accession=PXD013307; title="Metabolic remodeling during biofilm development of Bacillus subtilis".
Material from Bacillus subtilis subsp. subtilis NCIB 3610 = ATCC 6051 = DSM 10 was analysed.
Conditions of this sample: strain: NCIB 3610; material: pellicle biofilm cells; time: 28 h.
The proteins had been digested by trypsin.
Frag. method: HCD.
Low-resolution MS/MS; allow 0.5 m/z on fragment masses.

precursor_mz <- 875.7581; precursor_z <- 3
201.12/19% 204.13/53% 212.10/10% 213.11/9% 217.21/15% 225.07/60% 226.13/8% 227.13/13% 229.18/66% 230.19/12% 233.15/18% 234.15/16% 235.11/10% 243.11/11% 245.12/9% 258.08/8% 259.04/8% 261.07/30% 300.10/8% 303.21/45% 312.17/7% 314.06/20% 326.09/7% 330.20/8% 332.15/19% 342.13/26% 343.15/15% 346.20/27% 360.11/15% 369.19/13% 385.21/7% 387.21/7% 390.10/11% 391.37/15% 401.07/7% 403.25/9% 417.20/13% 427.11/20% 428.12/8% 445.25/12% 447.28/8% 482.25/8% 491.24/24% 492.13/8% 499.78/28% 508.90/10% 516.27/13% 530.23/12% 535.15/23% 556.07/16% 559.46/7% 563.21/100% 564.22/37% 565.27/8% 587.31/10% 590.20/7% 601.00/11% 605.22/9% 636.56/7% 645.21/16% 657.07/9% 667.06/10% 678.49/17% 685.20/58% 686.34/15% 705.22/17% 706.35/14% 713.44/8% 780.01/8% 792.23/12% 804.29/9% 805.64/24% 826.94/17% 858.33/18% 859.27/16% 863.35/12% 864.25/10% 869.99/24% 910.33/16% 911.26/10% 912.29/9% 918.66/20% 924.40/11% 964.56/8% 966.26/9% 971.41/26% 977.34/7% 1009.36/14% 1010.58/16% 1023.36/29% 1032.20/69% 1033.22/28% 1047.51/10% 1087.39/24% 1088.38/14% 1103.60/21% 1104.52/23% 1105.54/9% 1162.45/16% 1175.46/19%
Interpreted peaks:
m/z 204.13: y2+ +GK
m/z 303.21: y3+ +V
m/z 563.21: y5+ +PY
m/z 910.33: y8+ +MTD
m/z 1009.36: y9+ +V
m/z 713.44: y12++ +AFK[+70.0419]
m/z 805.64: y14++ +AL
m/z 225.07: b2+ +HS
m/z 312.17: b3+ +S
m/z 427.11: b4+ +D
m/z 556.07: b5+ +E
m/z 685.20: b6+ +E
m/z 508.90: b9++ +PFS
m/z 1087.39: b10+ +A
m/z 601.00: b11++ +L
m/z 636.56: b12++ +A
m/z 858.33: b15++ +FK[+70.0419]V
m/z 1032.20: b18++ +MTD
m/z 1162.45: b20++ +PY
m/z 869.99: parent-H2O+++
m/z 428.12: b4+ iso1
m/z 564.22: y5+ iso1
m/z 686.34: b6+ iso1
m/z 911.26: y8+ iso1
m/z 1088.38: b10+ iso1
What it could be:
* HSSDEEPFSALAFK[+70.0419]VMTDPYVGK, good, 85%
Mods: butyrylation on K14 | Chemical formula: C119H177N27O38S | Calculated mass: 2624.2469 Da | Mass error: +2.1 ppm | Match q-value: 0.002 | Organism: Bacillus subtilis | Neutral mass: 2624.252 Da